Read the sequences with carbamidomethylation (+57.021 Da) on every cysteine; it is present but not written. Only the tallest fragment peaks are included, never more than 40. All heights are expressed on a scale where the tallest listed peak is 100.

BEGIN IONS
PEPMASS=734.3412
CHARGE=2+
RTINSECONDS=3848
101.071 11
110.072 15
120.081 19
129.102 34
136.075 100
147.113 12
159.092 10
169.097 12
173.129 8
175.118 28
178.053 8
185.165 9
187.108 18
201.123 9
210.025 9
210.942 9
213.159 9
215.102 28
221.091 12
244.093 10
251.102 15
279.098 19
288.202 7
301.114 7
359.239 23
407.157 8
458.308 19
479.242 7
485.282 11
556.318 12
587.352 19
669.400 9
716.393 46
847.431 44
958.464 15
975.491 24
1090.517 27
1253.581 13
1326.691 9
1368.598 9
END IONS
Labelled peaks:
mz,ion
175.118,y_1 +R
288.202,y_2 +L
359.239,y_3 +A
458.308,y_4 +V
587.352,y_5 +E
716.393,y_6 +E
847.431,y_7 +M
975.491,y_8 +Q
1090.517,y_9 +D
1253.581,y_10 +Y
1368.598,y_11 +D
215.102,b_2 +VD
958.464,y_8-NH3
479.242,y_8-H2O(2+)
187.108,a_2
244.093,int(DQ)
251.102,int(DY-CO)
279.098,int(DY)
407.157,int(YDQ)
101.071,Q immonium
136.075,Y immonium
Match: VDYDQMEEVALR
Assignment confidence: 99%
Explained intensity: 69% | Bonds covered: 11 of 11 | Measured neutral mass: 1466.668 Da | Order taken from the database: none

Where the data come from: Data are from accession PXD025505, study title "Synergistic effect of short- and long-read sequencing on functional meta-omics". Proteins co-extracted from frozen feces (Qiagen AllPrep, APP buffer precipitation); 1 µg run into one SDS gel band, in-gel reduction, alkylation and trypsin digestion; nanoLC-MS/MS with a 120 min gradient on a Q Exactive HF, data-dependent top-10. The proteins were cleaved with trypsin. The measurements were made on Q Exactive HF.